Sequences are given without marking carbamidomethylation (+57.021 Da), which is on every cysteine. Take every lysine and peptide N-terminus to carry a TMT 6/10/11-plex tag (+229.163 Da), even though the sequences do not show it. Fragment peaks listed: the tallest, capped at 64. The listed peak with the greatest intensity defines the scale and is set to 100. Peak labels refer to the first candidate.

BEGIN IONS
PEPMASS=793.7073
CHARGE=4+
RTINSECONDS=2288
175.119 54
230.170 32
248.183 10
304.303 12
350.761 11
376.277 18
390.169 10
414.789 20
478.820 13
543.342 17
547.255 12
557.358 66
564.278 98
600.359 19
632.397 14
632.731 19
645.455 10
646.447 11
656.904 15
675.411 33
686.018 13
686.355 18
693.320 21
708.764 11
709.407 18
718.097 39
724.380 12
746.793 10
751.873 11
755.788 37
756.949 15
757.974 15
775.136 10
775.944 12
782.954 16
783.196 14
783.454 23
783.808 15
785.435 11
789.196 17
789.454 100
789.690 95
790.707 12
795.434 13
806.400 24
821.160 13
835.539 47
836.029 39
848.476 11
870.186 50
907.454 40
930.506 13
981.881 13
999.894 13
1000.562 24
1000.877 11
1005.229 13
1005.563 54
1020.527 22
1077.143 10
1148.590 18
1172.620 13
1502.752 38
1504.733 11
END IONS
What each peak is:
ion	m/z
parent-NH3++++	789.45
y4	564.28
b8+++	557.36
y1	175.12
b16+++	870.19
b8++	835.54
y7	907.45
b12+++	718.10
y12	1502.75
b13+++	755.79
b11+++	675.41
whole tag	230.17
y6	806.40
y8	1020.53
y5	693.32
b3++	414.79
b10+++ M+1	632.73
b6++	600.36
y9	1148.59
b5++	543.34
parent-H2O++++	789.20
b7++	656.90
b10+++	632.40
b4++	478.82
y17++	1172.62
y13++	930.51
b19+++	999.89
y4-NH3	547.26
b2++	350.76
y12++	751.87
internal EPY	390.17
Match: KLQQENLKPQEQLTLEPYER (very strong)
Chemical formula: C133[13C]12H238N33[15N]3O42
Calculated mass: 3170.7908 Da
Mass error: +2.9 ppm
Backbone bonds with an ion: 15 of 19
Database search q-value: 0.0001
Taxon: Rattus norvegicus
Order taken from the database: K1-L2, P9-Q10, P17-E19

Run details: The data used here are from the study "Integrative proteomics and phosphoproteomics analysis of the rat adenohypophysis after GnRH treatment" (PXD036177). Sample source (organism): Rattus norvegicus. Digested with trypsin. MS instrument: Q Exactive HF | fragmentation: HCD.